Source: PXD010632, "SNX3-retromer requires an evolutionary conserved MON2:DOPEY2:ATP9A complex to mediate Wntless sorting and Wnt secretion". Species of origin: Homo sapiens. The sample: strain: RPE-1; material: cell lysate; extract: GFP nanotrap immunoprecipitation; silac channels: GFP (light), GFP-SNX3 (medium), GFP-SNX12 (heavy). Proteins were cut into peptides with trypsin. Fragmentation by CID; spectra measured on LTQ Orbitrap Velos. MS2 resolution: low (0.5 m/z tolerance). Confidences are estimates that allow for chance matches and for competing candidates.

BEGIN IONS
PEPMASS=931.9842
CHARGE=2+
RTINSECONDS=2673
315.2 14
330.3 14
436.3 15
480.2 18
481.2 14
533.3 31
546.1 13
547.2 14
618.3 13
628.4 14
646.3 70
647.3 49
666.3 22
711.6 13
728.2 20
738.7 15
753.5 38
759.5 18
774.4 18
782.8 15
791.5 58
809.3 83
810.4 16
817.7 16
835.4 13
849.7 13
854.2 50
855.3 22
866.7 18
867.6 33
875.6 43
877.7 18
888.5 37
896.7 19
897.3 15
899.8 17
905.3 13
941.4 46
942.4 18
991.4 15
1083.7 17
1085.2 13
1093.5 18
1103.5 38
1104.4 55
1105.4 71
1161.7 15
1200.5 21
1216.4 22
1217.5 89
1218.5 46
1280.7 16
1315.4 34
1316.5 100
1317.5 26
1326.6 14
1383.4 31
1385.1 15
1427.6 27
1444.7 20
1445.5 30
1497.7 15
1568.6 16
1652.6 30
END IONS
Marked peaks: [(480.2, "y(5)+"), (666.3, "y(7)+ +GE"), (854.2, "y(9)+ +TS"), (941.4, "y(10)+ +S"), (1104.4, "y(11)+ +Y"), (1217.5, "y(12)+ +L"), (1316.5, "y(13)+ +V"), (1444.7, "y(14)+ +Q"), (791.5, "y(15)++ +H"), (1652.6, "y(16)+ +A"), (875.6, "y(17)++ +P"), (547.2, "b(5)+"), (646.3, "b(6)+ +V"), (759.5, "b(7)+ +L"), (1497.7, "b(14)+"), (1568.6, "b(15)+ +A"), (1200.5, "y(12)-NH3+"), (1427.6, "y(14)-NH3+"), (628.4, "b(6)-H2O+"), (991.4, "b(9)-H2O+"), (1093.5, "b(10)-NH3+"), (618.3, "a(6)+"), (855.3, "y(9)+ M+1"), (942.4, "y(10)+ M+1"), (1218.5, "y(12)+ M+1"), (1317.5, "y(13)+ M+1")]
Sequence: IPAHQVLYSTSGENASGK(+4), secure
PTMs: a SILAC label on K18 | Share of listed intensity explained: 50% | Protein match: Myoferlin (MYOF, Q9NZM1) | Residues: 791-808 | Neutral mass: 1861.954 Da | Order not shown by the fragments: T10-S11, G12-E13, S16-K18